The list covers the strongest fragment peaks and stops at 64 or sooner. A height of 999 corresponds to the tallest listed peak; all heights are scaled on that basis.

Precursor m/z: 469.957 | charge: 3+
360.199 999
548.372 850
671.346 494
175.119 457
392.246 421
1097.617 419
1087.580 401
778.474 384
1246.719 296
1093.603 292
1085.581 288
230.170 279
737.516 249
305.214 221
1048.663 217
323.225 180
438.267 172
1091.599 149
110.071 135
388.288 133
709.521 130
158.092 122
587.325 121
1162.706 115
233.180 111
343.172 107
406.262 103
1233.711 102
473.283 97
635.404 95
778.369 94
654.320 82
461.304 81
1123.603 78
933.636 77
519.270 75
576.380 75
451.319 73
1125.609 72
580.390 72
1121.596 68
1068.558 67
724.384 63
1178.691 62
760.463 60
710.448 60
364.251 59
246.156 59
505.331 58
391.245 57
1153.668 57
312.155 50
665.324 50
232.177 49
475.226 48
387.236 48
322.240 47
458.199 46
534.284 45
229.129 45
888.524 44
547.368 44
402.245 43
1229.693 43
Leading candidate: [TMTpro]-K[TMTpro]PVDNAR
ID confidence: 0.99
Mods: a TMTpro tag on the N-terminus and a TMTpro tag on K1
Monoisotopic mass: 1406.8491 Da
Matched intensity: 35%
Cleavages seen: 5 of 6
Protein: Filamin-B (Flnb, Q80X90)
Precursor neutral mass: 1406.849 Da
Order not shown by the fragments: P2-V3
Peak assignments: 158.092 y1-NH3+ | 175.119 y1+ | 229.129 y2-NH3+ | 246.156 y2+ | 305.214 whole tag | 312.155 internal-PVD | 343.172 y3-NH3+ | 360.199 y3+ | 458.199 y4-NH3+ | 475.226 y4+ | 654.320 y6-NH3+ | 671.346 y6+ | 709.521 a1+ | 737.516 b1+ | 933.636 b3+ | 1048.663 b4+ | 1162.706 b5+

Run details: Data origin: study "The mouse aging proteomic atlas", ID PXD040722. The sample material stems from Mus musculus. Sample details: strain: C57BL/6J; genotype: wild type; mixed in run: ages 6, 15, 24 and 30 months. Protease: trypsin. Measurements were performed with Orbitrap Fusion Lumos as the instrument.